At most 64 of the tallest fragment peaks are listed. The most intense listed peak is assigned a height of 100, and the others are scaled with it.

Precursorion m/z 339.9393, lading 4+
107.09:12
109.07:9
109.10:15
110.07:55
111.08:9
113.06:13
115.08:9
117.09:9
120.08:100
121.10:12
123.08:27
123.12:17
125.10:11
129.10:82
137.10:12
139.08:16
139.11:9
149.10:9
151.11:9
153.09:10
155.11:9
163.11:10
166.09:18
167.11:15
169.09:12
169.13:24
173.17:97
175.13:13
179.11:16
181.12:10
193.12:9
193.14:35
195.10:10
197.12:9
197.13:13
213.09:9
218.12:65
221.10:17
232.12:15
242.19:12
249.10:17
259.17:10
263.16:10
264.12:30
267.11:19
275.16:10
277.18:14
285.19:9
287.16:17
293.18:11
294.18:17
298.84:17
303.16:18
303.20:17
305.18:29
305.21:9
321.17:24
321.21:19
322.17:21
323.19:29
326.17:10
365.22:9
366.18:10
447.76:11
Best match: PVEHPDKFLKF
Match probability: 0.98
Other candidates: n/a
PTMs: none
Theoretical neutral mass: 1355.7238 Da
Explained intensity: 23%
Source protein: Transitional endoplasmic reticulum ATPase (Vcp, Q01853)
Protein positions: 496-506
Residues whose order the peaks leave open: P1-V2, P5-L9
Fragment annotation:
| m/z | ion |
|---|---|
| 166.09 | y1 |
| 294.18 | y2 |
| 447.76 | y7^2 |
| 298.84 | y7^3 |
| 197.13 | b2 |
| 326.17 | b3 |
| 232.12 | b4^2 |
| 169.13 | a2 |
| 366.18 | int. VEH |
| 110.07 | immonium H |
| 120.08 | immonium F |

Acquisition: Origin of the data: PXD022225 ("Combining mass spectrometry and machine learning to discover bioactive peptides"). The sample under study is from Mus musculus. The peptides were not produced by a protease digestion step. Note that fragmentation was by HCD.